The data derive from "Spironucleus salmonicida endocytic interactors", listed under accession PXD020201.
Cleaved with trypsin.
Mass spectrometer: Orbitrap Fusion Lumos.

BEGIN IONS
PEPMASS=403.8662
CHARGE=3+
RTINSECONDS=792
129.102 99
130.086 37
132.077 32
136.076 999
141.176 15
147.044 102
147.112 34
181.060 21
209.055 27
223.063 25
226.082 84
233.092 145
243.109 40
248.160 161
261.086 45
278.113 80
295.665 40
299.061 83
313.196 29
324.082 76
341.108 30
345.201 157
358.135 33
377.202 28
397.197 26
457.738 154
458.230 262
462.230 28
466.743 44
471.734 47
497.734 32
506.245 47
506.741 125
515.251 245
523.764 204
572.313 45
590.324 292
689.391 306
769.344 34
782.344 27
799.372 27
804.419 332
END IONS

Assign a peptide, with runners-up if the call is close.
YNQDVGRETK
Certainty: confident, 99%

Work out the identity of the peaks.
129.10 -> y1-H2O, 130.09 -> y1-NH3, 136.08 -> immonium Y, 147.11 -> y1, 243.11 -> int NQ, 248.16 -> y2, 261.09 -> b2-NH3, 278.11 -> b2, 295.67 -> y5++, 313.20 -> int VGR, 345.20 -> y6++, 358.14 -> int NQD, 377.20 -> y3, 457.74 -> y8-H2O++, 458.23 -> y8-NH3++, 466.74 -> y8++, 515.25 -> y9-NH3++, 523.76 -> y9++, 572.31 -> y5-H2O, 590.32 -> y5, 689.39 -> y6, 804.42 -> y7

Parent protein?
Uncharacterized protein (SS50377_25833, A0A9P8LP12), residues 161 to 170; the same sequence is also encoded elsewhere (other genes: 2).

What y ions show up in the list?
y1, y2, y3, y5, y6, y7, y8 and y9.

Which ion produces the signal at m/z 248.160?
m/z 248.160 is due to y2, that is, the last 2 residues (TK), charge 1+.

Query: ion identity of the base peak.
m/z 136.076 corresponds to immonium Y, i.e. the immonium ion of tyrosine.